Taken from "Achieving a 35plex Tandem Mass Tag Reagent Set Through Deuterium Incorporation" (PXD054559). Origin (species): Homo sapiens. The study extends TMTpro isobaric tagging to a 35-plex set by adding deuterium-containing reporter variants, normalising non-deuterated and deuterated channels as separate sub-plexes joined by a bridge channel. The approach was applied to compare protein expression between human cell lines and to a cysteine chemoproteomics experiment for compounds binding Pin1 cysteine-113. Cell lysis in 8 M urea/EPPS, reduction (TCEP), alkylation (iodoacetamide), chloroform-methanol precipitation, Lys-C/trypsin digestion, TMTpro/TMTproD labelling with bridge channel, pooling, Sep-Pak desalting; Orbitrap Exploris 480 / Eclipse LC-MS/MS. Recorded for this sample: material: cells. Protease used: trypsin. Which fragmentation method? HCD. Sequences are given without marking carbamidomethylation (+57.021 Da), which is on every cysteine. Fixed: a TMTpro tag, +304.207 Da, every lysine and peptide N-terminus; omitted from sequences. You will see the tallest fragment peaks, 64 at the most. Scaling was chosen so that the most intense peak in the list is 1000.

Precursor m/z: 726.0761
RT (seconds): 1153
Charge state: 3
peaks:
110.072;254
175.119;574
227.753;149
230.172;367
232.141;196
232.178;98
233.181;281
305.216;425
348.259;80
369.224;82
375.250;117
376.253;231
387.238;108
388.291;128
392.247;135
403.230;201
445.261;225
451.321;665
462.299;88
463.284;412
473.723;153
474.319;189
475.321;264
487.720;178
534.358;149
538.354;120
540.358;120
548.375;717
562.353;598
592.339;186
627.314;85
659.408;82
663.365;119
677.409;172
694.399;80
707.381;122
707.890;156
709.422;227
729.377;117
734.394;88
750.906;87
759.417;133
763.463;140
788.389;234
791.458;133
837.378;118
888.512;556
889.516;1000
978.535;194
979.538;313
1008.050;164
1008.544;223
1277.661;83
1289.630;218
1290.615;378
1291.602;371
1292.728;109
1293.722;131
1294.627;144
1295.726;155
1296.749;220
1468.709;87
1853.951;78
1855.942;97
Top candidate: KGEMETESQPK, 99%
Precursor error: +1.7 ppm
Bond coverage: 6 of 10
Taxon: Homo sapiens
Order not fixed by the main ion series: K1-E3, M4-E5, T6-E7
Matched peaks: {"451.32": "y1", "548.38": "y2", "763.46": "y4", "627.31": "y8 2+", "462.30": "b3 2+", "592.34": "b5 2+", "707.38": "b7 2+", "750.91": "b8 2+", "659.41": "y3-NH3", "305.22": "tag ion"}